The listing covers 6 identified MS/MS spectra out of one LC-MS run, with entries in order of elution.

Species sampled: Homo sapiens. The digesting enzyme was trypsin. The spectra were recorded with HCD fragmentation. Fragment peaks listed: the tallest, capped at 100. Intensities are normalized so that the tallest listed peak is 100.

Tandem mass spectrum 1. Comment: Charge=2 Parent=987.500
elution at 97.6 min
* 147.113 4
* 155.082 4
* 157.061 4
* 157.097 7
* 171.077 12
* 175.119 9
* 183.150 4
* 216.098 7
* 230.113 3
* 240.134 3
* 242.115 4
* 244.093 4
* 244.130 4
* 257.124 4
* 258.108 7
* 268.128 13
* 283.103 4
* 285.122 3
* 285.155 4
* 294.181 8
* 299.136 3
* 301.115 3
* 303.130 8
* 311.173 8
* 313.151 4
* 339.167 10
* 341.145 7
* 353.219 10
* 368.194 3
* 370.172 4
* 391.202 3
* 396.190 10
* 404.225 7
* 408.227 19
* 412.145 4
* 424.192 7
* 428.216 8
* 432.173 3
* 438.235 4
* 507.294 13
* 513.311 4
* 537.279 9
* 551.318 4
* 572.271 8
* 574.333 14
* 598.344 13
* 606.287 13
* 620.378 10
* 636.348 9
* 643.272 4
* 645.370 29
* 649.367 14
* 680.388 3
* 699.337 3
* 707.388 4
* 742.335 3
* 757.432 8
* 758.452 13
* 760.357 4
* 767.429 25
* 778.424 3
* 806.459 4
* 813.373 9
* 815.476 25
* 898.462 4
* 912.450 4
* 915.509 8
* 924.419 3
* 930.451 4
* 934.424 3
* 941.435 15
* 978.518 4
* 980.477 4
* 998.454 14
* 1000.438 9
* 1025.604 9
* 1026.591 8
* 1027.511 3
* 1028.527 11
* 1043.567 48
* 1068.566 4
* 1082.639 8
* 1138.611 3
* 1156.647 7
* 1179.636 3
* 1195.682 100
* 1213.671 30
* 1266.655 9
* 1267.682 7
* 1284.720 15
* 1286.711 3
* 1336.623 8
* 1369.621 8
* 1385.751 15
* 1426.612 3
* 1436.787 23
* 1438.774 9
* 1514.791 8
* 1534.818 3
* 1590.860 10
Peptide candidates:
- GVSSQETAGIGASAHLVNFK with an M+1 precursor, probability 90%
PTMs: none
Calculated monoisotopic mass: 1972.0014 Da
Organism: Homo sapiens
Observed mass: 1972.985 Da (M+1 peak)
Order not shown by the fragments: G1-V2, S4-Q5, G11-A12, S13-A14
Fragment annotation: 147.11: y1; 157.10: b2; 216.10: int. GAS; 230.11: int. TAG; 244.13: b3; 285.12: int. SSQ-H2O; 294.18: y2; 303.13: int. SSQ; 313.15: b4-H2O; 391.20: y3-NH3; 408.23: y3; 432.17: int. SSQE; 507.29: y4; 598.34: y12-H2O(2+); 620.38: y5; 742.34: b8-H2O; 757.43: y6; 760.36: b8; 912.45: b10-H2O; 915.51: y8; 930.45: b10; 1043.57: y10; 1156.65: y11; 1213.67: y12; 1267.68: y13-NH3; 1284.72: y13; 1336.62: b15-NH3; 1385.75: y14; 1514.79: y15

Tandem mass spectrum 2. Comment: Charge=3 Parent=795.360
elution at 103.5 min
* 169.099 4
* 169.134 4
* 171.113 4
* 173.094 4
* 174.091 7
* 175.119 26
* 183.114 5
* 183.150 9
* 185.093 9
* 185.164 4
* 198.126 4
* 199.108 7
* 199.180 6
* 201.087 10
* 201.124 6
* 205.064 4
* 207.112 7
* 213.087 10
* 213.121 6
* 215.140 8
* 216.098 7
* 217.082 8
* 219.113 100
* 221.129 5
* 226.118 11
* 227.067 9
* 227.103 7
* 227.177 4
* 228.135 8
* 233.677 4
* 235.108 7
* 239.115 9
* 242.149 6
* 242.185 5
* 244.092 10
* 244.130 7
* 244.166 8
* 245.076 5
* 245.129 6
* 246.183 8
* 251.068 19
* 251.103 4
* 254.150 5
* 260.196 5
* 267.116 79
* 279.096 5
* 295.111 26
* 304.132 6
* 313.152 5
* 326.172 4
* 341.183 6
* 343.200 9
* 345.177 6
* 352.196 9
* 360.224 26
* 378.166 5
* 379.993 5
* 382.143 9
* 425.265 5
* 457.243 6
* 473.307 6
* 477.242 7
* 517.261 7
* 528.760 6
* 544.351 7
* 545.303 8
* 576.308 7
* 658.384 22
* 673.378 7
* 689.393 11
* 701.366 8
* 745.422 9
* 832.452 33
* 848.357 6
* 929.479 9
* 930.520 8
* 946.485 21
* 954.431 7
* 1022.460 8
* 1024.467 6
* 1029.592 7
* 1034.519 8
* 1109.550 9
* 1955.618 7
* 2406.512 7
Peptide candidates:
- YMSFTDKSAEDYNSSNALNVK, probability 99%
PTMs: none
Calculated monoisotopic mass: 2383.0638 Da
Organism: Homo sapiens
Observed mass: 2383.058 Da
Order not shown by the fragments: Y1-M2, F4-D11, V20-K21
Fragment annotation: 246.18: y2; 267.12: a2; 295.11: b2; 343.20: y3-NH3; 345.18: int. TDK; 360.22: y3; 382.14: b3; 473.31: y4; 544.35: y5; 658.38: y6; 745.42: y7; 832.45: y8; 929.48: y9-NH3; 946.49: y9; 1109.55: y10

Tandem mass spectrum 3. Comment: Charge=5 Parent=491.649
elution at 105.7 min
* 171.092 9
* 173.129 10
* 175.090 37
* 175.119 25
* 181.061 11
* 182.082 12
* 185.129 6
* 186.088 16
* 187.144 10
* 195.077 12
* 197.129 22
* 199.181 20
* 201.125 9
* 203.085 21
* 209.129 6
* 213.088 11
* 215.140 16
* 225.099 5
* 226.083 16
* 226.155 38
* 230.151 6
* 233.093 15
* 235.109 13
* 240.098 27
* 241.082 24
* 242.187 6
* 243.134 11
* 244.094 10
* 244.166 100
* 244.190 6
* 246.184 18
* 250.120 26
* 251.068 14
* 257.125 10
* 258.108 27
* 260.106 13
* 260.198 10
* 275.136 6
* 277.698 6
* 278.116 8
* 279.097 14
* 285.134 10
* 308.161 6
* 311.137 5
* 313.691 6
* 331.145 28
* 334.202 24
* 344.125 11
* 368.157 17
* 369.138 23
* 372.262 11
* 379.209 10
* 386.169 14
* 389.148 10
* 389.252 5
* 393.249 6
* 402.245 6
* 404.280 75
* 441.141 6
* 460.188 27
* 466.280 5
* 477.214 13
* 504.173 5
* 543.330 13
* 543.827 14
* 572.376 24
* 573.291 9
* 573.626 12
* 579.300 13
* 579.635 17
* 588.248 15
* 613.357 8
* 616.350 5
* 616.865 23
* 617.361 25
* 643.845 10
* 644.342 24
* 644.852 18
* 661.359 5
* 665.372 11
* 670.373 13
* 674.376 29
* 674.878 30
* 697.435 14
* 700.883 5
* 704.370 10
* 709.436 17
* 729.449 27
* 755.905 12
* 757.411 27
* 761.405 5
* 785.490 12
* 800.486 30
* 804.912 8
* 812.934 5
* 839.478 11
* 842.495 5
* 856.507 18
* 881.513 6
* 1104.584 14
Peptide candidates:
- AMQEQLENYDFTKFHSLKPK, probability 99%
PTMs: none
Calculated monoisotopic mass: 2453.2049 Da
Organism: Homo sapiens
Observed mass: 2453.209 Da
Order not shown by the fragments: A1-M2, L6-E7, T12-K13, S16-L17, P19-K20
Fragment annotation: 175.09: a2; 203.09: b2; 226.16: y2-H2O; 244.17: y2; 331.15: b3; 368.16: int. QEQ-H2O; 372.26: y3; 386.17: int. QEQ; 389.15: int. MQE; 460.19: b4; 466.28: int. HSLK; 543.33: y9(2+); 543.83: y9(2+) 13C; 572.38: y5; 588.25: b5; 616.87: y10(2+); 617.36: y10(2+) 13C; 665.37: y11-H2O(2+); 674.38: y11(2+); 674.88: y11(2+) 13C; 709.44: y6; 755.91: y12(2+); 812.93: y13(2+); 839.48: y7-NH3; 856.51: y7

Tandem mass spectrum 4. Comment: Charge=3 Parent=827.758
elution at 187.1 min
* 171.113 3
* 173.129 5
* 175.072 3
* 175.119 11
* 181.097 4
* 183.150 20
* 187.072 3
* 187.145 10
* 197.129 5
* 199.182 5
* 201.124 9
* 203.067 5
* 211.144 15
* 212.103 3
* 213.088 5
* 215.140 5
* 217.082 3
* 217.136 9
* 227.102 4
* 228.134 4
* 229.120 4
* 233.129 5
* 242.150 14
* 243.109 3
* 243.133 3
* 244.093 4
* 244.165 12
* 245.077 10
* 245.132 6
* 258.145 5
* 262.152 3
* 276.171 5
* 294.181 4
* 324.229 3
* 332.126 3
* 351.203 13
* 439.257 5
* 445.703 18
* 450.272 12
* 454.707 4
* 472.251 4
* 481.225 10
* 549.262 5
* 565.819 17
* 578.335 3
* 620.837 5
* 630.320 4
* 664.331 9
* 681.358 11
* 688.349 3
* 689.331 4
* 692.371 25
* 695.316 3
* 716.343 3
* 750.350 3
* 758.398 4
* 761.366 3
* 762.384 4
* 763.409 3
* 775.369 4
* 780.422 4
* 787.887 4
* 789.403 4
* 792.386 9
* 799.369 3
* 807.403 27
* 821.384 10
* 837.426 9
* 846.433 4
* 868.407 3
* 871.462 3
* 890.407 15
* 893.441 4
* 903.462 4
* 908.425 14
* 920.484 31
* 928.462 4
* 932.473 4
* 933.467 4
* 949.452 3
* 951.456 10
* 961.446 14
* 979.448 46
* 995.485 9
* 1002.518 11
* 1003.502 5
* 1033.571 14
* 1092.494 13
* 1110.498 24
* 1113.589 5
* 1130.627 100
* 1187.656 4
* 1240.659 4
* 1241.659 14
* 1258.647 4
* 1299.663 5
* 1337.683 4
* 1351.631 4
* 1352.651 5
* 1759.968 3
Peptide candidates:
- DSFKAGGSASAMLQPLLDNQVGFK, probability 99%
PTMs: none
Calculated monoisotopic mass: 2480.2370 Da
Organism: Homo sapiens
Observed mass: 2480.252 Da
Order not shown by the fragments: D1-S2, F3-K4, G6-S8, L13-Q14, F23-K24
Fragment annotation: 175.07: a2; 183.15: int. PL-CO; 201.12: int. LD-CO; 203.07: b2; 211.14: int. PL; 217.14: int. ML-CO; 228.13: int. QV; 229.12: int. LD; 242.15: int. LQ; 243.11: int. NQ; 245.13: int. ML; 276.17: y2-H2O; 294.18: y2; 324.23: int. PLL; 332.13: b3-H2O; 351.20: y3; 439.26: int. PLLD; 445.70: b10-H2O(2+); 450.27: y4; 454.71: b10(2+); 481.23: b11-H2O(2+); 549.26: b5; 565.82: y10(2+); 578.34: y5; 620.84: y11-H2O(2+); 681.36: int. PLLDNQ; 692.37: y6; 716.34: b15-NH3(2+); 750.35: b8; 789.40: y7-H2O; 807.40: y7; 821.38: b9; 890.41: b10-H2O; 903.46: y8-NH3; 908.43: b10; 920.48: y8; 951.46: a11; 961.45: b11-H2O; 979.45: b11; 1002.52: y20(2+); 1033.57: y9; 1092.49: b12-H2O; 1110.50: b12; 1113.59: y10-NH3; 1130.63: y10; 1240.66: y11-H2O; 1241.66: y11-NH3; 1351.63: b14

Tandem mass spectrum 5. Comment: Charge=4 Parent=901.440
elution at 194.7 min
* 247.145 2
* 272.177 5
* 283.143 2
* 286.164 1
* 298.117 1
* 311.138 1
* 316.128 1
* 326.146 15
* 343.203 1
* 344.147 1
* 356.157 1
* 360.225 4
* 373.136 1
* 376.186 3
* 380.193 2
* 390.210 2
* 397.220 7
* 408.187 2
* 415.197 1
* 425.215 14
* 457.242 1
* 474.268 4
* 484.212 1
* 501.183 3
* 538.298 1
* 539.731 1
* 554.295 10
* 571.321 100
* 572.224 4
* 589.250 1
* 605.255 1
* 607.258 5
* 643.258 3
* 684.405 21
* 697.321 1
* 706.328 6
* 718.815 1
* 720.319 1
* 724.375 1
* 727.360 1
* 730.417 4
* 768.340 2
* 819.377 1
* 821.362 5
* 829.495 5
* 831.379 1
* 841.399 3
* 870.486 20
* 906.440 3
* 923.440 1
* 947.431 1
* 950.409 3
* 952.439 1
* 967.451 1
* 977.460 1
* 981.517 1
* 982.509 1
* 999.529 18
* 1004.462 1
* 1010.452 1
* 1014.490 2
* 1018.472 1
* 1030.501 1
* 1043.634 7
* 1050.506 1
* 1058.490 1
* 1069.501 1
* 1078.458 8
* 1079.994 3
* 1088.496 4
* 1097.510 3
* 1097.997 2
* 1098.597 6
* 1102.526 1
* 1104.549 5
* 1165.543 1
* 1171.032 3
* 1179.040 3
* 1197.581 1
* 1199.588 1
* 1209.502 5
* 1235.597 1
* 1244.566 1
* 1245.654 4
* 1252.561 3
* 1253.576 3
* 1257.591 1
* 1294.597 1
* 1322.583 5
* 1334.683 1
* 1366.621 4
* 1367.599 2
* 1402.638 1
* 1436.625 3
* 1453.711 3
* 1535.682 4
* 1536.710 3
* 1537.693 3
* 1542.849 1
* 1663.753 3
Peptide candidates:
- MSMKEVDEQMLNVQNKNSSYFVEWIPNNVK with an M+1 precursor, probability 90%
PTMs: none
Calculated monoisotopic mass: 3600.7051 Da
Observed mass: 3601.731 Da (M+1 peak)
Order not shown by the fragments: M1-E5, N15-S19, N28-K30
Fragment annotation: 247.15: int. FV; 283.14: int. YF-CO; 286.16: y5(2+); 298.12: int. EW-H2O; 311.14: int. YF; 316.13: int. EW; 326.15: int. PNN; 343.20: y3-NH3; 344.15: int. EVD; 360.23: y3; 373.14: int. DEQ; 376.19: int. FVE; 415.20: int. VEW; 425.22: int. PNNV; 457.24: y4-NH3; 474.27: y4; 539.73: b9(2+); 554.30: y5-NH3; 571.32: y5; 589.25: b5-H2O; 605.26: b10(2+); 607.26: b5; 684.41: y6; 706.33: b6; 718.82: b12(2+); 768.34: b13(2+); 821.36: b7; 870.49: y7; 950.41: b8; 981.52: y8-H2O; 982.51: y8-NH3; 999.53: y8; 1078.46: b9; 1088.50: b19-H2O(2+); 1097.51: b19(2+); 1098.60: y9; 1179.04: b20(2+); 1209.50: b10; 1245.65: y10; 1252.56: b21(2+); 1322.58: b11; 1366.62: b23(2+); 1436.63: b12; 1535.68: b13; 1663.75: b14

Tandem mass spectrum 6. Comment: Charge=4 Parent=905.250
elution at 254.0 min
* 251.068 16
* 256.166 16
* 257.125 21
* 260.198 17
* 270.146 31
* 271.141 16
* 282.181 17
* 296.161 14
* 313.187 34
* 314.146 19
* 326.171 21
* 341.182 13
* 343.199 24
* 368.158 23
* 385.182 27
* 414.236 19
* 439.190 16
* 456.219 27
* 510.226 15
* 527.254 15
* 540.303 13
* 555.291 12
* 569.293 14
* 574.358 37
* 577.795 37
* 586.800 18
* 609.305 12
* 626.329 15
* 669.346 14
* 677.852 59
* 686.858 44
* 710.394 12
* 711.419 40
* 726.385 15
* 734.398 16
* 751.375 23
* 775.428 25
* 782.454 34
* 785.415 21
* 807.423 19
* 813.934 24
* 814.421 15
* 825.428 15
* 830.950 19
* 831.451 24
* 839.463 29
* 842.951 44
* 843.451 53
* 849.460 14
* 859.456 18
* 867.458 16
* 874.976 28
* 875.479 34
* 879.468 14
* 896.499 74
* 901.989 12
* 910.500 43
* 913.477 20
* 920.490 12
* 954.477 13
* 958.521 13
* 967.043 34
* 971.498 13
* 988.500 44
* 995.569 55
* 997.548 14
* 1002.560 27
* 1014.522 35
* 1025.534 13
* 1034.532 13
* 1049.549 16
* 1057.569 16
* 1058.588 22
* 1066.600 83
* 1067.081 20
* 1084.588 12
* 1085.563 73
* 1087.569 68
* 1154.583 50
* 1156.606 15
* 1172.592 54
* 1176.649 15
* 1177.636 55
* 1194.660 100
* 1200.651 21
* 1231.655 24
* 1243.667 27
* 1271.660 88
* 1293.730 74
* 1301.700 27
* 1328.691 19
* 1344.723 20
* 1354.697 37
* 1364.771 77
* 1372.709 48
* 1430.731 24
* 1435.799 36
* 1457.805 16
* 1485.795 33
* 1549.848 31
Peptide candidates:
- SLEDALRQTASVTLQAIAAQNAAVQAVNAHSNILK with an M+1 precursor, probability 90%
PTMs: none
Calculated monoisotopic mass: 3615.9333 Da
Organism: Homo sapiens
Observed mass: 3616.971 Da (M+1 peak)
Order not shown by the fragments: S1-R7, S31-I33, L34-K35
Fragment annotation: 256.17: int. AIA; 257.13: int. NAA; 260.20: y2; 271.14: int. AAQ; 313.19: int. LQA; 314.15: int. AQN; 343.20: int. TLQ; 385.18: int. AAQN; 414.24: int. TLQA; 574.36: y5; 577.80: b11-H2O(2+); 586.80: b11(2+); 677.85: b13-H2O(2+); 686.86: b13(2+); 711.42: y6; 734.40: b14-H2O(2+); 775.43: y15(2+); 782.45: y7; 785.42: b7; 807.42: b15(2+); 830.95: y16-NH3(2+); 831.45: y16-NH3(2+) 13C; 839.46: y16(2+); 842.95: b16(2+); 843.45: b16(2+) 13C; 874.98: y17(2+); 875.48: y17(2+) 13C; 879.47: y8-NH3; 896.50: y8; 901.99: y18-NH3(2+); 910.50: y18(2+); 913.48: b8; 958.52: y19-NH3(2+); 967.04: y19(2+); 995.57: y9; 1002.56: y20(2+); 1014.52: b9; 1057.57: y21-H2O(2+); 1066.60: y10; 1085.56: b10; 1154.58: b11-H2O; 1172.59: b11; 1176.65: y11-H2O; 1177.64: y11-NH3; 1194.66: y11; 1243.67: a12; 1271.66: b12; 1293.73: y12; 1344.72: a13; 1354.70: b13-H2O; 1364.77: y13; 1372.71: b13; 1435.80: y14; 1457.81: a14; 1485.80: b14; 1549.85: y15